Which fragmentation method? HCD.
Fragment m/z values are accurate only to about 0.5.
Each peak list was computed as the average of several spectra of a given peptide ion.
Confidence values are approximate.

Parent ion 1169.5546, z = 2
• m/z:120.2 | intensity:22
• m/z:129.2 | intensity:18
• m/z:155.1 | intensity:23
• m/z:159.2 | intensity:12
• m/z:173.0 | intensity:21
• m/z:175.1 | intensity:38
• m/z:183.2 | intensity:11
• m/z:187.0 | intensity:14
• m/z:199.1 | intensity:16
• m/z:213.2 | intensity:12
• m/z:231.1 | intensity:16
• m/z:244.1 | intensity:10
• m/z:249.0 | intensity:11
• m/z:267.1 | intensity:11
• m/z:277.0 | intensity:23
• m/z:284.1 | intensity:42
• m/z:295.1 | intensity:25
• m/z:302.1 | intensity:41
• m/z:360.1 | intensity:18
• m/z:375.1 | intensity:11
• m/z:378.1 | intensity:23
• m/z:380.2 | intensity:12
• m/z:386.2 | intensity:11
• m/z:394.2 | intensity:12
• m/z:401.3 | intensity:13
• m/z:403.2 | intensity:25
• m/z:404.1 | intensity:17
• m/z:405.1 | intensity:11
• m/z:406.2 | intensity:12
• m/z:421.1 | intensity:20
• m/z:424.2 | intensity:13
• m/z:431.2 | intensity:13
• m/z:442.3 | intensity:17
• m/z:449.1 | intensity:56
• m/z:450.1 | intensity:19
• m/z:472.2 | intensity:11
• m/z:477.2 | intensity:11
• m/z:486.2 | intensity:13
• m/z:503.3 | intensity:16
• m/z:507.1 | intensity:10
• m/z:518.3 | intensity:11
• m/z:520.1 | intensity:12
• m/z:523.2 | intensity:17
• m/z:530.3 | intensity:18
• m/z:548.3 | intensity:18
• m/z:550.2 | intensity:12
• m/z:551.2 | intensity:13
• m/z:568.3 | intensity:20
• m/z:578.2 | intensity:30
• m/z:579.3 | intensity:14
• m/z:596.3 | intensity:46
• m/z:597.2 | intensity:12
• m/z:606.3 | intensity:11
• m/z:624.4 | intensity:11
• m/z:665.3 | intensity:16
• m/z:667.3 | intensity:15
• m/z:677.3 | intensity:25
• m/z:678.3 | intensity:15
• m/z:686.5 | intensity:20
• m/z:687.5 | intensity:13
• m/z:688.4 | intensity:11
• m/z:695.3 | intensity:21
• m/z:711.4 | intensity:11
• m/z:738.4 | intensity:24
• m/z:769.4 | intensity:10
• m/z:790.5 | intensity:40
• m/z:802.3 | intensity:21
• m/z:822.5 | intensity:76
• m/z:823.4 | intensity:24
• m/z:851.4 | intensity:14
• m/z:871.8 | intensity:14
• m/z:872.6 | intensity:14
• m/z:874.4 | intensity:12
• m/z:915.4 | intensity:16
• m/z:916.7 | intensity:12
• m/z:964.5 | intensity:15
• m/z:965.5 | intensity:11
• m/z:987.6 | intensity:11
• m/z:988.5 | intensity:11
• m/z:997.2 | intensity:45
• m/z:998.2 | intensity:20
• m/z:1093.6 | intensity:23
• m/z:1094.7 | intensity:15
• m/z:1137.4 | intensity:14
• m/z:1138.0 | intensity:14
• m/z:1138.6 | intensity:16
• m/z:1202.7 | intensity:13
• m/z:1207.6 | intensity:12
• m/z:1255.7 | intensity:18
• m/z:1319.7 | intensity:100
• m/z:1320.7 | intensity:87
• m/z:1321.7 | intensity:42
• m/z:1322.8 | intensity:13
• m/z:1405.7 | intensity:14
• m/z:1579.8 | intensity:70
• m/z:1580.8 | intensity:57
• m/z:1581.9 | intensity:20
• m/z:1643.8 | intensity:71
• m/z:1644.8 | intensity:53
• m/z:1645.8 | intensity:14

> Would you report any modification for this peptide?
Reportable modification: yes; oxidation on M17.

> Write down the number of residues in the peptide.
21 residues in total.

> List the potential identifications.
1) ATEFFVPGSAESSIIHM[Oxidation]DLDR	confident, 99%

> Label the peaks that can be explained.
120.2: imm. F
155.1: b2-H2O+
173.0: b2+
175.1: y1+
284.1: b3-H2O+
302.1: b3+
386.2: y3-NH3+
403.2: y3+
421.1: a4+
431.2: b4-H2O+
449.1: b4+
450.1: b4+ isotope
518.3: y4+
568.3: a5+
578.2: b5-H2O+
579.3: b5-H2O+ isotope
596.3: b5+
597.2: b5+ isotope
665.3: y5+
667.3: a6+
677.3: b6-H2O+
695.3: b6+
802.3: y6+
822.5: y15++
915.4: y7+
1202.7: y10+
1405.7: b14-H2O+
1643.8: y15+
1644.8: y15+ isotope